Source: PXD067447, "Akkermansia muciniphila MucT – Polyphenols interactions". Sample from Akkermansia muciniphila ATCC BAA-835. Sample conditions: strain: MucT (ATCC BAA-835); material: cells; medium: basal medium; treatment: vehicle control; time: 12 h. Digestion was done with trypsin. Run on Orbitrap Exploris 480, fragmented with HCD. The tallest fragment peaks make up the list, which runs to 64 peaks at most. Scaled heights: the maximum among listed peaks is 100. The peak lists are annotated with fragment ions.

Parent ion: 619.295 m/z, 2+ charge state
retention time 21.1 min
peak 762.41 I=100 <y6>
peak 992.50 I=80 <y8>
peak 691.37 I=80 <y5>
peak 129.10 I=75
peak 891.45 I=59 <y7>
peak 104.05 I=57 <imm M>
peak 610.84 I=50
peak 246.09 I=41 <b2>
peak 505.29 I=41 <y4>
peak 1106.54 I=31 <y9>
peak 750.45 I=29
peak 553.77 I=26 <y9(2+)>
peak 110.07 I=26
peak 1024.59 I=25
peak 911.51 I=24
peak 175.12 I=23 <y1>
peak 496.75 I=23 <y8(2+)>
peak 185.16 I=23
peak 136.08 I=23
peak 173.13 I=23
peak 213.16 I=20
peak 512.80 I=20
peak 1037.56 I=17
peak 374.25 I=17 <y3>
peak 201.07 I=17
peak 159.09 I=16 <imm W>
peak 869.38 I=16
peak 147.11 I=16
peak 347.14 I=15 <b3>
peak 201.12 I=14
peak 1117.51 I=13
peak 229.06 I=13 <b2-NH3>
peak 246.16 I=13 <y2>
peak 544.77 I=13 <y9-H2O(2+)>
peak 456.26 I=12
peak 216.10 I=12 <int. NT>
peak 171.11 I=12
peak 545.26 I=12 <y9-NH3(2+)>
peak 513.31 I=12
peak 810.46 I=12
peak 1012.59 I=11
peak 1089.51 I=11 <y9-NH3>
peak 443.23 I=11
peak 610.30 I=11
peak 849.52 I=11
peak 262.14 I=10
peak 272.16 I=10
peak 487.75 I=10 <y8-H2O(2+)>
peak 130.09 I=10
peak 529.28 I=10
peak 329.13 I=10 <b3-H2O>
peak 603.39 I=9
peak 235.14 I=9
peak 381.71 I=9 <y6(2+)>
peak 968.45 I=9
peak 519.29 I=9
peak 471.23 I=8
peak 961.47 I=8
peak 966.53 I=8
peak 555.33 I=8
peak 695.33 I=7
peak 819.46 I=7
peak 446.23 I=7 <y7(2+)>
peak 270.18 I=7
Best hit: MNTEAWMKAR 99%
Formula: C52H84N16O15S2; Monoisotopic mass: 1236.5743 Da; Matched intensity: 53%; Cleavages seen: 9 of 9